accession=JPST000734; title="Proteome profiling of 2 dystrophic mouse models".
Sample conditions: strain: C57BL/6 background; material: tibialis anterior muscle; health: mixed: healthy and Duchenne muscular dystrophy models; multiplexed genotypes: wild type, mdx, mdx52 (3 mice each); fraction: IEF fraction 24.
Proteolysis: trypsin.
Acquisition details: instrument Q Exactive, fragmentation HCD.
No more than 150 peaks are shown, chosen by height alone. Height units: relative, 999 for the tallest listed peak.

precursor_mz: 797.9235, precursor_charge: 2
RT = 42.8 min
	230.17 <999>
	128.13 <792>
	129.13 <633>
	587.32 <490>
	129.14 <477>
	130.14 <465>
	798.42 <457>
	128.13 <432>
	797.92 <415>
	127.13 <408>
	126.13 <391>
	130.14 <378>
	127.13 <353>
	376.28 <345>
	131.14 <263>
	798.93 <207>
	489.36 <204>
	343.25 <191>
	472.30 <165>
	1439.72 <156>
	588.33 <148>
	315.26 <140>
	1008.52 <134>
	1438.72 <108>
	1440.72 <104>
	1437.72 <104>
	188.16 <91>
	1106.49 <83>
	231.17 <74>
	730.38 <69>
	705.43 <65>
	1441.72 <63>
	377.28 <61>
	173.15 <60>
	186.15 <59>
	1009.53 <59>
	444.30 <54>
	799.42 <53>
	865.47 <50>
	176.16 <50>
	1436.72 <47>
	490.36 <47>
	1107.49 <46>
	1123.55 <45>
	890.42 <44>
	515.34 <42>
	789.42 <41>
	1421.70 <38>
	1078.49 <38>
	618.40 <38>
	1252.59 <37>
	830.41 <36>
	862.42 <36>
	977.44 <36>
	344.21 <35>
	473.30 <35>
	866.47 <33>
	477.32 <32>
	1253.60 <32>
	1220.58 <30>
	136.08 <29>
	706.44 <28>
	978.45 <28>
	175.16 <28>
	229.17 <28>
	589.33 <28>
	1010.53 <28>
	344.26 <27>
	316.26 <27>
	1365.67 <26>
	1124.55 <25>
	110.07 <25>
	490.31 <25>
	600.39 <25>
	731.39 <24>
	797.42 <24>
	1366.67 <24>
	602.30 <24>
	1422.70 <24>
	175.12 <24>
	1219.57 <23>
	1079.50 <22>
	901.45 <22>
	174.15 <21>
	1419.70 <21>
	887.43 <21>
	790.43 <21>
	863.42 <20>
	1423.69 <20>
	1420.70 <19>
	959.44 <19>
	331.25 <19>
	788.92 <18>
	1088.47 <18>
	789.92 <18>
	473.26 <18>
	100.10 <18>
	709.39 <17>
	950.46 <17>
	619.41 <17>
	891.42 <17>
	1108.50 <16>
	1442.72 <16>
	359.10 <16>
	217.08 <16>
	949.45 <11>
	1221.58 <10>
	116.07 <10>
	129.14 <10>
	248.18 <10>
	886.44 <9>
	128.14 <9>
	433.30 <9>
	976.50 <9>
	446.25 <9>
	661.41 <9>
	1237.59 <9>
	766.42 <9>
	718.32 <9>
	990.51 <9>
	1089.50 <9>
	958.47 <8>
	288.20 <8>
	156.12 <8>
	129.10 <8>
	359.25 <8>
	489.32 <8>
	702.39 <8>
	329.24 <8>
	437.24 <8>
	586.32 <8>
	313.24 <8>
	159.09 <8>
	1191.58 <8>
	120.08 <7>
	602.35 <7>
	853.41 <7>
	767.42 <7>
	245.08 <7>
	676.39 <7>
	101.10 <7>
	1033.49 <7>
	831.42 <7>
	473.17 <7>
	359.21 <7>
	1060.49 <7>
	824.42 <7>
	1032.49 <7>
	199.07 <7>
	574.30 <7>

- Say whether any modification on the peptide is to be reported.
  Yes. Modification list: a TMT 6/10/11-plex tag on the N-terminus, carbamidomethylation on C5 and a TMT 6/10/11-plex tag on K9.

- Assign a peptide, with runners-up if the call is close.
  [TMT6plex]-LEDEC[Carbamidomethyl]TELK[TMT6plex] - 0.98

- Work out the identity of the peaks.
  - 126.13: reporter
- 127.13: reporter
- 127.13: reporter
- 128.13: reporter
- 128.13: reporter
- 128.14: reporter
- 129.13: reporter
- 129.14: reporter
- 129.14: reporter
- 130.14: reporter
- 130.14: reporter
- 131.14: reporter
- 217.08: int ED-CO
- 230.17: intact tag
- 231.17: intact tag 13C
- 245.08: int ED
- 315.26: a1
- 316.26: a1 13C
- 343.25: b1
- 344.26: b1 13C
- 359.25: y1-NH3
- 376.28: y1
- 377.28: y1 13C
- 444.30: a2
- 472.30: b2
- 473.30: b2 13C
- 489.36: y2
- 490.36: y2 13C
- 587.32: b3
- 588.33: b3 13C
- 589.33: b3 13C2
- 600.39: y3-H2O
- 618.40: y3
- 619.41: y3 13C
- 788.92: parent-H2O++
- 797.92: parent++
- 798.42: parent++ 13C
- 798.93: parent++ 13C2
- 799.42: parent++ 13C3
- 949.45: a6
- 959.44: b6-H2O
- 977.44: b6
- 978.45: b6 13C
- 990.51: y6-H2O
- 1008.52: y6
- 1009.53: y6 13C
- 1010.53: y6 13C2
- 1078.49: a7
- 1088.47: b7-H2O
- 1106.49: b7
- 1107.49: b7 13C
- 1108.50: b7 13C2
- 1123.55: y7
- 1124.55: y7 13C
- 1191.58: a8
- 1219.57: b8
- 1220.58: b8 13C
- 1221.58: b8 13C2
- 1252.59: y8
- 1253.60: y8 13C